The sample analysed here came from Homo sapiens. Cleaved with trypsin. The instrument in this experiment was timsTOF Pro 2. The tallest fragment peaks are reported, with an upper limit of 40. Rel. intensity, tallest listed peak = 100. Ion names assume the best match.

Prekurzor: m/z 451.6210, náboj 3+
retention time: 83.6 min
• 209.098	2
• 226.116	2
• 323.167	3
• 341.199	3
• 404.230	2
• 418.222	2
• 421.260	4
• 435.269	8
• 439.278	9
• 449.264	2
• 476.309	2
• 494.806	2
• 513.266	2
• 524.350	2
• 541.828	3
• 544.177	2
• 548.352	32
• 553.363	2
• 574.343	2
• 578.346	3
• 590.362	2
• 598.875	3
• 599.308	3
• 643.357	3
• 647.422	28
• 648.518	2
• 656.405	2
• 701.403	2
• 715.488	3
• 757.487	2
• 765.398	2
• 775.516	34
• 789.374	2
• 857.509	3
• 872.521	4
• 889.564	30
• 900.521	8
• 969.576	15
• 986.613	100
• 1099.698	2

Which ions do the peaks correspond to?
435.269 [y3 +FIR] | 548.352 [y4 +I] | 647.422 [y5 +V] | 775.516 [y6 +K] | 889.564 [y7 +N] | 986.613 [y8 +P] | 1099.698 [y9 +I] | 598.875 [y10 2+ +P] | 872.521 [y7-NH3] | 969.576 [y8-NH3] | 590.362 [y10-NH3 2+]

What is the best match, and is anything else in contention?
GVPIPNKVIFIR, 99%

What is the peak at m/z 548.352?
You are looking at y4 at m/z 548.352, which corresponds to the last 4 residues (IFIR), charge 1+.

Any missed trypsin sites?
Missed after K7; count 1.